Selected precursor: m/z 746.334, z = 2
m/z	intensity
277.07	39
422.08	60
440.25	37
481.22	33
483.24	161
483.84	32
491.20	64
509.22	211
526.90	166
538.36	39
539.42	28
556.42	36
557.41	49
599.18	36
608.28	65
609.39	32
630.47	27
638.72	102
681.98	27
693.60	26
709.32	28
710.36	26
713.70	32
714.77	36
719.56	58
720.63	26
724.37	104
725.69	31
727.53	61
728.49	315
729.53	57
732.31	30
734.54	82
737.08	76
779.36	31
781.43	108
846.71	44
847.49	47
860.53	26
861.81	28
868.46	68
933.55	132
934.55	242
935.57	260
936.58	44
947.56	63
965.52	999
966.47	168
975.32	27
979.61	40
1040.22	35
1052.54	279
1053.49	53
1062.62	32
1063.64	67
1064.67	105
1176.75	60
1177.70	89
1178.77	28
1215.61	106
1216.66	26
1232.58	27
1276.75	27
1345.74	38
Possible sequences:
- EFYSPSGN(deam)GYELK (confidence 98%)
PTMs: deamidation on N8
Calculated mass: 1490.6565 Da
Bond coverage: 9 of 12
Protein: Replication-associated recombination protein A (SAMN02745229_03925, A0A1M6FJV2)
Position in protein: 416-428
Organism: Butyrivibrio fibrisolvens
Measured neutral mass: 1490.653 Da
Interpreted peaks:
277.07	39	b(2)
422.08	60	?
440.25	37	b(3)
481.22	33	?
483.24	161	y(9)(2+)
483.84	32	?
491.20	64	?
509.22	211	b(4)-18
526.90	166	y(10)(2+)
538.36	39	?
539.42	28	?
556.42	36	?
557.41	49	?
599.18	36	?
608.28	65	?
609.39	32	y(5)
630.47	27	?
638.72	102	?
681.98	27	y(12)(2+)
693.60	26	?
709.32	28	?
710.36	26	?
713.70	32	?
714.77	36	?
719.56	58	?
720.63	26	?
724.37	104	y(6)
725.69	31	?
727.53	61	?
728.49	315	?
729.53	57	?
732.31	30	?
734.54	82	?
737.08	76	?
779.36	31	?
781.43	108	y(7)
846.71	44	?
847.49	47	?
860.53	26	?
861.81	28	?
868.46	68	y(8)
933.55	132	?
934.55	242	?
935.57	260	?
936.58	44	?
947.56	63	y(9)-18
965.52	999	y(9)
966.47	168	y(9)+i
975.32	27	?
979.61	40	?
1040.22	35	?
1052.54	279	y(10)
1053.49	53	y(10)+i
1062.62	32	?
1063.64	67	?
1064.67	105	?
1176.75	60	?
1177.70	89	?
1178.77	28	?
1215.61	106	y(11)
1216.66	26	y(11)+i
1232.58	27	b(11)
1276.75	27	?
1345.74	38	?

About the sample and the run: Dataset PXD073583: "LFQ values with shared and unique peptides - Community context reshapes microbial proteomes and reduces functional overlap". Cleavage enzyme: trypsin. Fragmentation | CID. Expect fragment mass errors of up to 0.5 m/z.